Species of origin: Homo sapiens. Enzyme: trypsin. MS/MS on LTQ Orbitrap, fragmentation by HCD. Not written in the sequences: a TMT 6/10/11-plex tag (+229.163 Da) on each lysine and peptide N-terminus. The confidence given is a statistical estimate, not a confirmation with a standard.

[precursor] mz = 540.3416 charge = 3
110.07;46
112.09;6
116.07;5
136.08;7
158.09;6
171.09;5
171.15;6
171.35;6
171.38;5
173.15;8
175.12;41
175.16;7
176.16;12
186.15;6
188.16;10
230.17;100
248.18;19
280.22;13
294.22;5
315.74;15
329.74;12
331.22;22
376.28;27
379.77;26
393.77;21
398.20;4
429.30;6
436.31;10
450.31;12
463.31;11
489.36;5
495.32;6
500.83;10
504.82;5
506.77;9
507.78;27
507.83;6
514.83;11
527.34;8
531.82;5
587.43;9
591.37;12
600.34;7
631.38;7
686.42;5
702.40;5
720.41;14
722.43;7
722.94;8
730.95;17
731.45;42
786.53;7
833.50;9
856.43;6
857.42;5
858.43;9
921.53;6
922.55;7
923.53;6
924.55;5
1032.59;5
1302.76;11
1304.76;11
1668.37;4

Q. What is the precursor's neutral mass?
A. 1618.003 Da = 3 × (m/z − 1.00728).

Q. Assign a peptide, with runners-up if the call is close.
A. KAQLEQSK
Confidence: almost certain
Other candidates: none

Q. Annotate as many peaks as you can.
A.
230.17: cleaved tag
294.22: b1++
329.74: b2++
376.28: y1+
393.77: b3++
450.31: b4++
463.31: y2+
514.83: b5++
587.43: b1+
591.37: y3+
702.40: y4-H2O+
720.41: y4+
786.53: b3+
833.50: y5+
1032.59: y7+

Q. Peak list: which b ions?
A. b1, b2, b3, b4 and b5.